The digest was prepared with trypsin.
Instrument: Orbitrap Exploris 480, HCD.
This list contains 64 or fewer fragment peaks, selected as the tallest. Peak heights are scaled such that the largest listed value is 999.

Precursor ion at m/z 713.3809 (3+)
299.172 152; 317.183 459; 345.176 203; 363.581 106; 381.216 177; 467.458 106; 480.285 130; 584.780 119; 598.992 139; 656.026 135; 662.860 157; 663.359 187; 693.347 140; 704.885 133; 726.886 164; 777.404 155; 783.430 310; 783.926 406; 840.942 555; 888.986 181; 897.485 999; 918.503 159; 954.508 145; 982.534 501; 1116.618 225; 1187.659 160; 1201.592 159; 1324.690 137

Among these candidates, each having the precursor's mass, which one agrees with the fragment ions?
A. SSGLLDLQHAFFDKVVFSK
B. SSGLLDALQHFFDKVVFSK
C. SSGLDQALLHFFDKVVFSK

Which one? A, SSGLLDLQHAFFDKVVFSK.

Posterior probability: 99%
Marked peaks: 317.183 a4 | 345.176 b4 | 381.216 y3 | 480.285 y4 | 662.860 y11++ | 663.359 y11++ isotope | 726.886 y12++ | 783.430 y13++ | 783.926 y13++ isotope | 840.942 y14++ | 888.986 y15-NH3++ | 897.485 y15++ | 982.534 y17++ | 1116.618 y9 | 1187.659 y10 | 1324.690 y11